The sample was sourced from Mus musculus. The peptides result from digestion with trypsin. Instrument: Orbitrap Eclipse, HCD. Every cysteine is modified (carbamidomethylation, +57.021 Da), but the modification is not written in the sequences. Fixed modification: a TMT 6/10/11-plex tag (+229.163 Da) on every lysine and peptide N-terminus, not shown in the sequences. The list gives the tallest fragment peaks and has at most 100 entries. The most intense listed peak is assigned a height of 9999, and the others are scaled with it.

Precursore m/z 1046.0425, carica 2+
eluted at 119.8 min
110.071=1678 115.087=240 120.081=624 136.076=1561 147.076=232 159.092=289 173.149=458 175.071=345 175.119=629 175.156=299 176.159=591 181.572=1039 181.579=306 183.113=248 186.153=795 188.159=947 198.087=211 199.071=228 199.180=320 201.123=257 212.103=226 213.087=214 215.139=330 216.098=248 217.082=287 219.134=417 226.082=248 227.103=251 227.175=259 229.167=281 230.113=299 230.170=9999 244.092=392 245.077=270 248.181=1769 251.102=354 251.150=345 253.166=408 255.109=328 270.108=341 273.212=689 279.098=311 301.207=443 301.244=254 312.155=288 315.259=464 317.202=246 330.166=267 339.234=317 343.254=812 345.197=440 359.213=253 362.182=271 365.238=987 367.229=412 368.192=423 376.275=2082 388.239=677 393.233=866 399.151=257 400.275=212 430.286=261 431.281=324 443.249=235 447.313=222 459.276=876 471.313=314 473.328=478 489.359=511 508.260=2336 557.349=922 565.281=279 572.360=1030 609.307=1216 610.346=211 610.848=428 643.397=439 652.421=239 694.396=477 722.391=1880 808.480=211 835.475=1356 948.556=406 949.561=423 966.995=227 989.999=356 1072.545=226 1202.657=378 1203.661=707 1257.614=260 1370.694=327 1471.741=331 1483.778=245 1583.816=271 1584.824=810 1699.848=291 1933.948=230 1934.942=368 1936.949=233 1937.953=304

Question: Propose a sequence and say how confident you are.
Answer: YDTLIIRDYTQSSSSL (prob. 99%)

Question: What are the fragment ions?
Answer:
ion	m/z
y2	219.13
y14	1583.82
b1	393.23
b2	508.26
b3	609.31
b4	722.39
b5	835.48
b6	948.56
b8^2	610.35
y2-18	201.12
b8-17	1202.66
a1	365.24
a4	694.40
int. DTL-18	312.16
int. DTL	330.17
int. DTLI	443.25
imm Y	136.08
whole tag	230.17
b6 M+1	949.56

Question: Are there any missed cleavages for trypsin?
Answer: Missed after R7; count 1.

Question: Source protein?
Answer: Metabotropic glutamate receptor 5 (Grm5, Q3UVX5), residues 1188 to 1203.

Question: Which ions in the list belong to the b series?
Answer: b1, b2, b3, b4, b5, b6 and b8.

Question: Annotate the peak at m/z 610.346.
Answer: What appears at m/z 610.346 is b8^2, namely the first 8 residues (YDTLIIRD), charge 2+.